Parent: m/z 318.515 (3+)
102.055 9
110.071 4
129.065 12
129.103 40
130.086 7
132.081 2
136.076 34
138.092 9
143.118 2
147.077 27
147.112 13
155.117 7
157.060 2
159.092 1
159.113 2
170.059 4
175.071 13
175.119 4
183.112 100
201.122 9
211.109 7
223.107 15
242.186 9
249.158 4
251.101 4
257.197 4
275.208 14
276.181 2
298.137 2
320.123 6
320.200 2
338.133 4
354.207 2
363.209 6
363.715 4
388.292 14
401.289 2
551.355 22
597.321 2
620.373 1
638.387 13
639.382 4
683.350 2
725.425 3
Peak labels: 147.112 y1, 275.208 y2, 388.292 y3, 551.355 y4, 276.181 y4²⁺, 638.387 y5, 725.425 y6, 363.209 y6²⁺, 129.103 y1-H2O, 130.086 y1-NH3, 257.197 y2-H2O, 620.373 y5-H2O, 354.207 y6-H2O²⁺, 211.109 b2-H2O, 298.137 b3-H2O, 102.055 a1, 201.122 a2, 320.123 internal SSY-H2O, 338.133 internal SSY, 136.076 imm(Y)
First choice: EVSSYLKK
Est. probability: 99%
Other candidates: none
Mods: none
Chemical formula: C43H72N10O14
Explained intensity: 47%
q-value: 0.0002
Observed mass: 952.523 Da

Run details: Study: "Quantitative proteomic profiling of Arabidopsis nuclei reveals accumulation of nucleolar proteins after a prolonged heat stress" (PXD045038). Sampled organism(s): Arabidopsis thaliana. The study asks how heat stress changes the nuclear proteome of Arabidopsis seedlings. Nuclei were isolated from 15-day-old Col-0 seedlings at 22 °C, after 37 °C for 4 h or 24 h, and after 24 h recovery at 22 °C, with three biological replicates each, and analysed by label-free quantification. Conditions of this sample: strain: Col-0; material: seedling nuclei; time: 15-day-old seedlings; medium: MS medium with 1% sucrose; extract: nuclear protein extract. The protease used was trypsin. Measurements were performed with Q Exactive Plus as the instrument.